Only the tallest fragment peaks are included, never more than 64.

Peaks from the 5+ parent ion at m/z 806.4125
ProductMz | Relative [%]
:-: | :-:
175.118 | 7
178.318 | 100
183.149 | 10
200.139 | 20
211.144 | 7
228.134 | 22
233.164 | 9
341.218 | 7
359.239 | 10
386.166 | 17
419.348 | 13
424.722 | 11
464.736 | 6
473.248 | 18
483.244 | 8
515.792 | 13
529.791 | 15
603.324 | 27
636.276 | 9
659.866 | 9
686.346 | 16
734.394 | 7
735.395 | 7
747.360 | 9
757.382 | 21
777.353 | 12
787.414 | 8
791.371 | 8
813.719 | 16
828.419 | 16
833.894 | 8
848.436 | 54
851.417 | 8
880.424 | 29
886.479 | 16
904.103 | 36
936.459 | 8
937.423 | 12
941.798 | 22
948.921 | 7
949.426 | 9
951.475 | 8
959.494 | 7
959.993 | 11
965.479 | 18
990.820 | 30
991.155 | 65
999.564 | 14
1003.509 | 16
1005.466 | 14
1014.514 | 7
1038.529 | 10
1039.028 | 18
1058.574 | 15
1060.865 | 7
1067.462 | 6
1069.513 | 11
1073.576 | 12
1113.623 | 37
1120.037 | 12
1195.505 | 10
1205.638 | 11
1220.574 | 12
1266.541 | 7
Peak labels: 175.118 (y1 +R); 359.239 (y3 +LA); 686.346 (y6 +PDD); 757.382 (y7 +A); 828.419 (y8 +A); 965.479 (y9 +H); 483.244 (y9^2); 777.353 (y14^2); 833.894 (y15^2 +I); 948.921 (y17^2 +DD); 1005.466 (y18^2 +L); 1069.513 (y19^2 +K); 1120.037 (y20^2 +T); 813.719 (y22^3 +AE); 851.417 (y23^3 +L); 880.424 (y24^3 +S); 904.103 (y25^3 +A); 941.798 (y26^3 +I); 990.820 (y27^3 +F); 1060.865 (y29^3 +PL); 228.134 (b2 +NI); 734.394 (b7); 848.436 (b8 +N); 424.722 (b8^2); 473.248 (b9^2 +P); 1058.574 (b10 +L); 529.791 (b10^2); 1205.638 (b11 +F); 603.324 (b11^2); 659.866 (b12^2 +I); 464.736 (b9-NH3^2); 886.479 (b17-H2O^2); 200.139 (a2); 183.149 (PL-CO internal); 211.144 (PL internal); 949.426 (y17^2 isotope); 991.155 (y27^3 isotope)
Candidate peptides:
* NIGQHALNPLFIASLAETKLDDIAEEC(+57.02)VHAAPDDLAR (confidence 50%)
* NIGQHALNPLFIASIAETKLDDIAEEC(+57.02)VHAAPDDLAR (confidence 50%)
Leucine and isoleucine cannot be told apart here.
Measured neutral mass: 4027.026 Da

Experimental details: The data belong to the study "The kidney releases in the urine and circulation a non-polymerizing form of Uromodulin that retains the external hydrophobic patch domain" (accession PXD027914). Sample details: organism: Homo sapiens; method: Orbitrap Fusion Lumos, trypsin digest, EThcD. Proteolytic enzyme: trypsin. Method used for fragmentation: HCD.